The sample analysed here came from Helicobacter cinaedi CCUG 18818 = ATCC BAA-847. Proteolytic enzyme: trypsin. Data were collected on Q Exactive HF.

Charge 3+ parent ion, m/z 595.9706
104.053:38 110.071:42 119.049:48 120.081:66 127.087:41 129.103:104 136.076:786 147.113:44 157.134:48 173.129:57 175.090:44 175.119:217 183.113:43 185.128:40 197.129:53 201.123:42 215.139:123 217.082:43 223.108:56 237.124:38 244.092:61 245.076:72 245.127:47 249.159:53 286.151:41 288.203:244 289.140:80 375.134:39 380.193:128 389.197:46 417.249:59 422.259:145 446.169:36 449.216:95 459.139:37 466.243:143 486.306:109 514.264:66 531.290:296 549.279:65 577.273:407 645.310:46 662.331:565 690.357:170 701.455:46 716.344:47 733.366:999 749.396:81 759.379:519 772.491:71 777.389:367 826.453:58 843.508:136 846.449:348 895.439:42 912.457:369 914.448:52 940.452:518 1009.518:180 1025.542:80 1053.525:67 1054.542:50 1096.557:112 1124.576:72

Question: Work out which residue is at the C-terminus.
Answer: Arginine, i.e. R.

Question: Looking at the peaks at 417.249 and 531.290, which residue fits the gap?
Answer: The observed gap, 114.041, agrees with the residue mass of asparagine (N), 114.043.

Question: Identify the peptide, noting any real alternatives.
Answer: REYQLSYLAMNELR
P(correct): 99%

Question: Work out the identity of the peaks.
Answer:
mz,ion
175.119,y1
288.203,y2
417.249,y3
531.290,y4
662.331,y5
733.366,y6
846.449,y7
1009.518,y8
1096.557,y9
286.151,b2
449.216,b3
577.273,b4
289.140,b4++
690.357,b5
777.389,b6
389.197,b6++
940.452,b7
1053.525,b8
1124.576,b9
514.264,y4-NH3
645.310,y5-NH3
716.344,y6-NH3
759.379,b6-H2O
380.193,b6-H2O++
549.279,a4
749.396,a6
912.457,a7
1025.542,a8
157.134,int LA-CO
173.129,int LS-CO
183.113,int LS-H2O
185.128,int LA
201.123,int LS
244.092,int NE
375.134,int MNE
446.169,int AMNE
104.053,imm. M
136.076,imm. Y

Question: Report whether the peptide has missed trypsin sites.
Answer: Missed sites: 1, after R1.

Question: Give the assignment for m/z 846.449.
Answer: For m/z 846.449, the assignment is y7: the last 7 residues (LAMNELR), charge 1+.